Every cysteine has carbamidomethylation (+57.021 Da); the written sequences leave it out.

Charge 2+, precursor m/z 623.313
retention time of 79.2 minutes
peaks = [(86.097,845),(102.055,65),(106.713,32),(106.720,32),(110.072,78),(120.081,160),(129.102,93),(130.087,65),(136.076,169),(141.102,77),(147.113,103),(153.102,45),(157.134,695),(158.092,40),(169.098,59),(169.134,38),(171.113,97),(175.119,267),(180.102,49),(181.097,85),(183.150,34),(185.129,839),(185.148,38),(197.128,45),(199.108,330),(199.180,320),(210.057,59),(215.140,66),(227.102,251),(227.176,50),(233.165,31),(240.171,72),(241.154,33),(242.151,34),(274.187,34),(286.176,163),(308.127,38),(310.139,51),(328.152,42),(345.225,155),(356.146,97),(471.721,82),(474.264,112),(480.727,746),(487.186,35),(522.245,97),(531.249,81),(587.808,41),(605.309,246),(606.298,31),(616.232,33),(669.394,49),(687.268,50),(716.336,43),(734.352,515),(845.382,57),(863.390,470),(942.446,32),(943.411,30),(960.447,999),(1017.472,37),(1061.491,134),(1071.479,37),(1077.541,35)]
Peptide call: ALTPEEMEAVR
Certainty: 99%
Chemical formula: C52H88N14O19S
Monoisotopic mass: 1244.6071 Da
Explained intensity: 80%
Bonds covered: 9 of 10
Protein match: Odorant response abnormal protein 4 (odr-4, Q8I7F8)
Position in protein: 419-429
Organism: Caenorhabditis elegans
Neutral mass: 1244.611 Da
Stretches of unproven order: A1-L2
Fragment annotation: immonium L/I at 86.10, immonium E at 102.06, a2+ at 157.13, y1-NH3+ at 158.09, int AV at 171.11, y1+ at 175.12, int TP-H2O at 181.10, b2+ at 185.13, int LT-H2O at 197.13, int TP at 199.11, int LT at 215.14, int PE at 227.10, y2+ at 274.19, b3+ at 286.18, int TPE-H2O at 310.14, int TPE at 328.15, y3+ at 345.23, int PEE at 356.15, y8-H2O++ at 471.72, y4+ at 474.26, y8++ at 480.73, int PEEM at 487.19, y9-H2O++ at 522.25, y9++ at 531.25, y5+ at 605.31, int PEEME at 616.23, int PEEMEA at 687.27, y6-H2O+ at 716.34, y6+ at 734.35, y7-H2O+ at 845.38, y7+ at 863.39, y8-NH3+ at 943.41, y8+ at 960.45, y9+ at 1061.49

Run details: Species listed for the study: Caenorhabditis elegans and Homo sapiens. Digestion protease: trypsin. The spectra come from Q Exactive HF, and fragmentation was by HCD.